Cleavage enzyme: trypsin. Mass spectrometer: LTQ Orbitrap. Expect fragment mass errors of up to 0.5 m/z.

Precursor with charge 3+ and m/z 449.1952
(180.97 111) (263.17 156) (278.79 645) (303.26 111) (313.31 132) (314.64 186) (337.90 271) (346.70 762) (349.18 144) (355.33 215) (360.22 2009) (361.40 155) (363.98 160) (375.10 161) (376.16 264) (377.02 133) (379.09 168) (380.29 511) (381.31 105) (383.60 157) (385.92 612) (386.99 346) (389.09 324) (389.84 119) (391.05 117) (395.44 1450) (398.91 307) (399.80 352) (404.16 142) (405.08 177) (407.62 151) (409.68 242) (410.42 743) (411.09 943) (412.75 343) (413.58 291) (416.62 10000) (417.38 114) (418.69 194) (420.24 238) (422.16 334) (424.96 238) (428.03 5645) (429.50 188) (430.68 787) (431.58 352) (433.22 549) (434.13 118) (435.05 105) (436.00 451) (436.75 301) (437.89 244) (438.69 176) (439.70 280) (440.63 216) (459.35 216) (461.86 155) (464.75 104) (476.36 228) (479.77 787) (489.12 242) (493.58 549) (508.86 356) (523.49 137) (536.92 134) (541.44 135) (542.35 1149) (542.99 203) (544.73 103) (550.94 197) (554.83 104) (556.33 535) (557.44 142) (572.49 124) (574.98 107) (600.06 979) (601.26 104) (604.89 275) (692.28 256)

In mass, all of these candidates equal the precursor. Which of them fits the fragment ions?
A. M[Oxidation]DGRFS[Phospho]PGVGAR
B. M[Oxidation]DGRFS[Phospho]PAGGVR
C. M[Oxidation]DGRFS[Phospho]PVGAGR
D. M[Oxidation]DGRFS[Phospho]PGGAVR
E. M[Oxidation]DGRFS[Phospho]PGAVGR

The answer is M[Oxidation]DGRFS[Phospho]PVGAGR, option C. Matched b and y ions by option: 11 for A, 11 for B, 13 for C, 10 for D and 10 for E.

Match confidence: 99%
Assignments: 360.22 is y4, 459.35 is y5, 556.33 is y6, 278.79 is y6²⁺, 542.35 is y10²⁺, 600.06 is y11²⁺, 692.28 is b6-H3PO4, 346.70 is b6-H3PO4²⁺, 508.86 is b10-H3PO4²⁺, 395.44 is b7-H3PO4²⁺ or b6²⁺, 416.62 is prec-H3PO4³⁺, 361.40 is y4 isotope, 557.44 is y6 isotope